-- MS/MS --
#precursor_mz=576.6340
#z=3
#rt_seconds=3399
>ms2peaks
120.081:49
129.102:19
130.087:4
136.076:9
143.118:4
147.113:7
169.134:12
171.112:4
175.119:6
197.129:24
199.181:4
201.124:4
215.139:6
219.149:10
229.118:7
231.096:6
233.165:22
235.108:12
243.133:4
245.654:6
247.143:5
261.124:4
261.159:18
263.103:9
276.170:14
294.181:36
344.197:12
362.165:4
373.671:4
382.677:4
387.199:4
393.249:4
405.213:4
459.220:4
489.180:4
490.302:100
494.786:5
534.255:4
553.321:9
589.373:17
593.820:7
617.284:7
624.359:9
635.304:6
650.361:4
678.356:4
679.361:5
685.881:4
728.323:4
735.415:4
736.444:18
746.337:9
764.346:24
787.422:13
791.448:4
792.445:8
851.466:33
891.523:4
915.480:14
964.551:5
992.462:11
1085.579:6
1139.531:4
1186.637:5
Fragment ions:
147.113	y1 +K
294.181	y2 +F
393.249	y3 +V
197.129	y3^2+
490.302	y4 +P
245.654	y4^2+
589.373	y5 +V
736.444	y6 +F
851.466	y7 +D
964.551	y8 +I
276.170	b2 +FK
405.213	b3 +Q(+0.98)
534.255	b4 +E
635.304	b5 +T
764.346	b6 +E
382.677	b6^2+
992.462	b8 +ID
1139.531	b9 +F
129.102	y1-H2O
130.087	y1-NH3
387.199	b3-H2O
746.337	b6-H2O
373.671	b6-H2O^2+
201.124	internal ID-CO
215.139	internal EI-CO
219.149	internal FV-CO
229.118	internal ID
231.096	internal ET
235.108	internal DF-CO
243.133	internal EI
247.143	internal FV
263.103	internal DF
344.197	internal FVP
459.220	internal DFVP
489.180	internal Q(+0.98)ETE
120.081	imm F
Peptide candidates:
1) FKQ(+0.98)ETEIDFVPVFK [confident]
Molecular formula: C83H122N16O24 | Theoretical neutral mass: 1726.8818 Da | Precursor error: -0.9 ppm | Explained intensity: 71% | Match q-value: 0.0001 | Species: Psylliodes chrysocephalus

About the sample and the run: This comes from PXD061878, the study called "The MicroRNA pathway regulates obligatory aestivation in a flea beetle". Sample species: Psylliodes chrysocephalus. The sample: material: whole body, adult females (pool of 4). Digestion: trypsin. The spectra come from Q Exactive, and fragmentation was by HCD.